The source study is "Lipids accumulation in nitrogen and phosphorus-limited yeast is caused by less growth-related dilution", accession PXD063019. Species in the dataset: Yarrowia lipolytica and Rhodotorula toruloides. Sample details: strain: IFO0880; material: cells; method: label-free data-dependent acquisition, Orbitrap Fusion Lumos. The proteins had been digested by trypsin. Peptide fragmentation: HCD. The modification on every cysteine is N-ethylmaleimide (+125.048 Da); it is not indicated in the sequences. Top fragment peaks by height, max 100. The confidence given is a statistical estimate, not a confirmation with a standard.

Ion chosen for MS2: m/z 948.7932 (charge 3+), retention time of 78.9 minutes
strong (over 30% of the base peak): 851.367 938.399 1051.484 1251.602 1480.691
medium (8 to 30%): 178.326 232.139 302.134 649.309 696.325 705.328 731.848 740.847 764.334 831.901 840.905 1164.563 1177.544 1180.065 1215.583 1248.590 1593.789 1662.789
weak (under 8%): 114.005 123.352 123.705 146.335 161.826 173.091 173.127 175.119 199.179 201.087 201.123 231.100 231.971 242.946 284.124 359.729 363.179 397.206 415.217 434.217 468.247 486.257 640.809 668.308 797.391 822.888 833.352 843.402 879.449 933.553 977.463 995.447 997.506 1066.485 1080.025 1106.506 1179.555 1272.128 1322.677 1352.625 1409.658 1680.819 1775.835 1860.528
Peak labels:
| m/z | ion |
|---|---|
| 173.091 | a2 |
| 173.127 | int. IS-CO |
| 175.119 | y1 |
| 201.087 | b2 |
| 201.123 | int. IS |
| 232.139 | y2 |
| 284.124 | b3-H2O |
| 302.134 | b3 |
| 363.179 | y3 |
| 397.206 | b4-H2O |
| 415.217 | b4 |
| 434.217 | y4 |
| 468.247 | b5-H2O |
| 486.257 | b5 |
| 649.309 | y6 |
| 696.325 | b14-H2O^2+ |
| 705.328 | b14^2+ |
| 731.848 | b15-H2O^2+ |
| 740.847 | b15^2+ |
| 764.334 | y7 |
| 797.391 | b16^2+ |
| 831.901 | b17-H2O^2+ |
| 833.352 | y8-H2O |
| 840.905 | b17^2+ |
| 851.367 | y8 |
| 938.399 | y9 |
| 997.506 | b20^2+ |
| 1051.484 | y10 |
| 1080.025 | y21^2+ |
| 1164.563 | y11 |
| 1180.065 | y23^2+ |
| 1215.583 | y24^2+ |
| 1251.602 | y12 |
| 1272.128 | y25^2+ |
| 1352.625 | b13 |
| 1409.658 | b14 |
| 1480.691 | b15 |
| 1593.789 | b16 |
| 1662.789 | b17-H2O |
| 1680.819 | b17 |
Suggested sequence: AETIAAEDVLHDSGAISIISSDSQAMGR
Probability: 99%
Molecular formula: C117H194N34O46S; Monoisotopic mass: 2843.3607 Da; Mass error: -1.0 ppm; Backbone bonds with an ion: 19 of 27; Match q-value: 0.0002; Observed mass: 2843.358 Da